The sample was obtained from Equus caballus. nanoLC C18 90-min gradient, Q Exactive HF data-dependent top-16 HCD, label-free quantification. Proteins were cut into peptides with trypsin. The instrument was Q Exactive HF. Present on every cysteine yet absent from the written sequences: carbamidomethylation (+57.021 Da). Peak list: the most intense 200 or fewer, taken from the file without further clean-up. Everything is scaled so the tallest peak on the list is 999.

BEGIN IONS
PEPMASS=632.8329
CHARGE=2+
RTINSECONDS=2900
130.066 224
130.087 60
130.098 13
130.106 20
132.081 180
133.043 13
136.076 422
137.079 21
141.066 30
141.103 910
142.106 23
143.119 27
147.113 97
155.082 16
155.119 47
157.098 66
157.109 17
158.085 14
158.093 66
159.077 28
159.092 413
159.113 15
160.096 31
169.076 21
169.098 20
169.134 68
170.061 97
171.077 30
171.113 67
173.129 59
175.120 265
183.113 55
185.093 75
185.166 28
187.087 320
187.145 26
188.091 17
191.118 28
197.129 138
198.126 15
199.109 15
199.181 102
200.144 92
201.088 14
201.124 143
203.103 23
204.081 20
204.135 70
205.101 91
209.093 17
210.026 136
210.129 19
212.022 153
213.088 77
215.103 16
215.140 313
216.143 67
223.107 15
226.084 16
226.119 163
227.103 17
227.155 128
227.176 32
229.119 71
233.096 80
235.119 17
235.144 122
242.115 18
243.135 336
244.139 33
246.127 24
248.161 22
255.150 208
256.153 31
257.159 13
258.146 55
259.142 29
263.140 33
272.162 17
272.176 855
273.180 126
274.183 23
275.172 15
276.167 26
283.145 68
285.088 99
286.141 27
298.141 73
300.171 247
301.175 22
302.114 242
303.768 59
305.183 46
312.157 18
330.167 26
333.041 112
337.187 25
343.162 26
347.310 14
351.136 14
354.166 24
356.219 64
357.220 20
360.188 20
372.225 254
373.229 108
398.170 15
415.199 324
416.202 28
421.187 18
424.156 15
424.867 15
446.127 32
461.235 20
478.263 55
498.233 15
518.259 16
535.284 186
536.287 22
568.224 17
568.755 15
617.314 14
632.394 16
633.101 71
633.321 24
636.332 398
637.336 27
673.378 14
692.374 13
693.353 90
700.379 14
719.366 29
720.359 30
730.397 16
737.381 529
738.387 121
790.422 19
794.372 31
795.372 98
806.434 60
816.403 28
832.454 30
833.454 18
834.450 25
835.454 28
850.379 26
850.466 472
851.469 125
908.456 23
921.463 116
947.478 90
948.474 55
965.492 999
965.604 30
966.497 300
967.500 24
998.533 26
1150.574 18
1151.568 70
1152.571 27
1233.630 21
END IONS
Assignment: LWDLTTGTTTR
Confidence: very strong
PTMs: none | Mass error: +4.2 ppm | Share of listed intensity explained: 50% | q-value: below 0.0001 | Organism: Equus caballus | Stretches of unproven order: none
Peak identities: y1 at 175.120, y2 at 276.167, y4 at 478.263, y5 at 535.284, y6 at 636.332, y7 at 737.381, y8 at 850.466, y9 at 965.492, y10 at 1151.568, b2 at 300.171, b3 at 415.199, y1-H2O at 157.109, y1-NH3 at 158.093, y2-NH3 at 259.142, y3-NH3 at 360.188, y4-NH3 at 461.235, y5-NH3 at 518.259, y7-H2O at 719.366, y7-NH3 at 720.359, y8-H2O at 832.454, y9-H2O at 947.478, a2 at 272.176, TG-H2O internal at 141.066, TG internal at 159.077, TT-H2O internal at 185.093, LT-CO internal at 187.145, LT-H2O internal at 197.129, DL-CO internal at 201.124, TT internal at 203.103, LT internal at 215.140, DL internal at 229.119, WD internal at 302.114, DLT-H2O internal at 312.157, DLT internal at 330.167, W immonium at 159.092, W immonium M+1 at 160.096, LT internal M+1 at 216.143, a2 M+1 at 273.180, a2 M+2 at 274.183, b2 M+1 at 301.175, b3 M+1 at 416.202, y5 M+1 at 536.287, y6 M+1 at 637.336, y7 M+1 at 738.387, y8-H2O M+1 at 833.454, y8 M+1 at 851.469, y9-H2O M+1 at 948.474, y9 M+1 at 966.497, y9 M+2 at 967.500, y10 M+1 at 1152.571